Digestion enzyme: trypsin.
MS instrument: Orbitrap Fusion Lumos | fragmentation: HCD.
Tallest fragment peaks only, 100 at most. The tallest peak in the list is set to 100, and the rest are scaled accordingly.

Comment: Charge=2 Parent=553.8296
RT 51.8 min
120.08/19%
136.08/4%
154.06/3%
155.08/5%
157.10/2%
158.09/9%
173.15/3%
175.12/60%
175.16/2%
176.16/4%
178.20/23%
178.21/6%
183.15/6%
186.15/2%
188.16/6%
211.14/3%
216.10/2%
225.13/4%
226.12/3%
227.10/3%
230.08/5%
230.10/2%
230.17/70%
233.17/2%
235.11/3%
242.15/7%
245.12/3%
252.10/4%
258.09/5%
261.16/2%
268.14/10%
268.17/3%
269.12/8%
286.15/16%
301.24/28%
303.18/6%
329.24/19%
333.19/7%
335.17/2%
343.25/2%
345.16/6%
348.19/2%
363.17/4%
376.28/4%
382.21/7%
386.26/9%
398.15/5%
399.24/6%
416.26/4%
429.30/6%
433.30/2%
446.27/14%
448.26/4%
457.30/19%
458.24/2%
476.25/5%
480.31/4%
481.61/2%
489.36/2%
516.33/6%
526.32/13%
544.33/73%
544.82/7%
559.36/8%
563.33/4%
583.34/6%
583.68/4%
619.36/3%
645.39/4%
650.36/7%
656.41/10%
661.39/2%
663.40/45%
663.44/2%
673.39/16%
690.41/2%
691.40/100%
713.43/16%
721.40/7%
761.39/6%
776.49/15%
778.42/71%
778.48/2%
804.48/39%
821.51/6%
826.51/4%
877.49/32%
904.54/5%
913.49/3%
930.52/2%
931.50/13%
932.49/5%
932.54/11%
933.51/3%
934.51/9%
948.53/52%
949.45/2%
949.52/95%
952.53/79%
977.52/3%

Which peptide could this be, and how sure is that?
(tmt)-VGASFLQR
Confidence: 99%
Next best: none close

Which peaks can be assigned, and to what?
175.12 (y1), 303.18 (y2), 416.26 (y3), 563.33 (y4), 650.36 (y5), 721.40 (y6), 778.42 (y7), 329.24 (b1), 386.26 (b2), 457.30 (b3), 544.33 (b4), 691.40 (b5), 804.48 (b6), 932.54 (b7), 158.09 (y1-NH3), 286.15 (y2-NH3), 399.24 (y3-NH3), 761.39 (y7-NH3), 526.32 (b4-H2O), 673.39 (b5-H2O), 301.24 (a1), 429.30 (a3), 516.33 (a4), 663.40 (a5), 776.49 (a6), 904.54 (a7), 544.82 (p-H2O^2), 216.10 (int(GAS)), 233.17 (int(FL-CO)), 235.11 (int(SF)), 242.15 (int(LQ)), 261.16 (int(FL)), 348.19 (int(SFL)), 363.17 (int(GASF)), 476.25 (int(SFLQ)), 120.08 (imm. F), 230.17 (cleaved tag)

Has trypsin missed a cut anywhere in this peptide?
No site was missed.

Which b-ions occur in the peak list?
b1, b2, b3, b4, b5, b6 and b7.

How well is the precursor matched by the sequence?
The calculated value is m/z 553.8296, and the resulting error is 0.0 ppm.